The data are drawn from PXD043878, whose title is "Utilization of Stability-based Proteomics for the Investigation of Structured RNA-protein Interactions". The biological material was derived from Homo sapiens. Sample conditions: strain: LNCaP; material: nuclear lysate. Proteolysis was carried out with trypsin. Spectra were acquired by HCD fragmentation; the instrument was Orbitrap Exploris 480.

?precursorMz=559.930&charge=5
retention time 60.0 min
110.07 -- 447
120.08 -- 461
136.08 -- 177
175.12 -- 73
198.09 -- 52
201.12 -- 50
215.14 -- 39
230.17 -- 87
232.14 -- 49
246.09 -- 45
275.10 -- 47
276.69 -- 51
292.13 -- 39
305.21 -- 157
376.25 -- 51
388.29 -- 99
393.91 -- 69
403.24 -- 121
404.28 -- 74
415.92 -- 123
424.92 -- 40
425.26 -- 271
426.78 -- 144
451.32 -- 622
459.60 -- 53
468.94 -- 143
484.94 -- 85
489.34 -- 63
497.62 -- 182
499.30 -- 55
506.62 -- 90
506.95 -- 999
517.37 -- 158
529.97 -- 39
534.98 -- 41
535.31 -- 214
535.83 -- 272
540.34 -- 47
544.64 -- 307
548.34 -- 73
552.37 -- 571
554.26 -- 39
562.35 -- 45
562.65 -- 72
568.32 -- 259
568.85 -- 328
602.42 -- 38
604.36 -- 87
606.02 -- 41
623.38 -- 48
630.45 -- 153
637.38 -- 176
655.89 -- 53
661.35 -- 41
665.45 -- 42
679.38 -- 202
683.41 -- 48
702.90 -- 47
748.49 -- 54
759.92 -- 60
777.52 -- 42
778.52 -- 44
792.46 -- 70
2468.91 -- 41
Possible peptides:
1) (+304.21)-K(+304.21)N(+0.98)GGLGHMNIALLSDLTK(+304.21), very high, 99%
Explained intensity: 55%; Cleavages seen: 12 of 17; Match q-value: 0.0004; Protein's organism: Homo sapiens; Residues the ladder does not order: K1-N2, G3-L5, L13-D15
Peaks accounted for: b9+++ (506.95); y1 (451.32); y2 (552.37); imm. H (110.07); b6++ (568.85); b10+++ (544.64); b7+++ (425.26); b11+++ (568.32); b7++ (637.38); whole tag (305.21); b2++ (426.78); b8+++ (468.94); b9++ (759.92); y2++ (276.69); LS internal (201.12); b5++ (540.34); b8++ (702.90); MN internal (246.09); y3 (665.45); b12+++ (606.02); LT internal (215.14)